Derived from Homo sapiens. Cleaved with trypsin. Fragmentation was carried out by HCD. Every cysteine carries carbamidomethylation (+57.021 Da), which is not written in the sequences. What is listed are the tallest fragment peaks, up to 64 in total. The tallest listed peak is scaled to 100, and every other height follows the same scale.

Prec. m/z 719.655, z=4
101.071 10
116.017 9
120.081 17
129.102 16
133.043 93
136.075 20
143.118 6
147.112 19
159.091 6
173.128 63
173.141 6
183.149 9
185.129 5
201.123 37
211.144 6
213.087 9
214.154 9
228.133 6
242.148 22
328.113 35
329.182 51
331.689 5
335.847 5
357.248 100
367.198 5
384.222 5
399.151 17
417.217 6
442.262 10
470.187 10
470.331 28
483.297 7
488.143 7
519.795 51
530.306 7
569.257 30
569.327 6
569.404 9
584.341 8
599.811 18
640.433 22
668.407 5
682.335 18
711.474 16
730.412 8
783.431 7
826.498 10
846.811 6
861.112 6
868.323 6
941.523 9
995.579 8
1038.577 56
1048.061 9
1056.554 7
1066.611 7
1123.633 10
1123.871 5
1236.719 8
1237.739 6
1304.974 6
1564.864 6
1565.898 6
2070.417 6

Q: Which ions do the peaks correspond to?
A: 101.071 = imm. Q, 129.102 = y1-H2O, 133.043 = imm. C(cam), 147.112 = y1, 173.128 = a2, 183.149 = int(IP-CO), 185.129 = int(IA), 201.123 = b2, 211.144 = int(IP), 213.087 = int(PD), 214.154 = int(QI-CO), 228.133 = int(VQ), 242.148 = int(QI), 328.113 = int(PDD), 329.182 = b3, 357.248 = y3, 384.222 = int(QIAA), 399.151 = int(PDDA), 442.262 = b4, 470.187 = int(PDDAA), 470.331 = y4, 488.143 = int(CPDD), 519.795 = y10^2+, 569.257 = int(PDDAAV), 569.404 = y5, 584.341 = b6, 599.811 = y11^2+, 640.433 = y6, 711.474 = y7, 826.498 = y8, 941.523 = y9, 1038.577 = y10

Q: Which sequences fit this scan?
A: TVQIAAVVDVIRELGICPDDAAVIPIK
Assignment confidence: very strong, 99%
Close rivals: none found

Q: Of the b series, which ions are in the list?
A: b2, b3, b4 and b6.

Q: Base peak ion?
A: The m/z 357.248 peak is y3, meaning the last 3 residues (PIK), charge 1+.

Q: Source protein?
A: Prolactin-inducible protein (PIP, P12273), residues 107 to 133.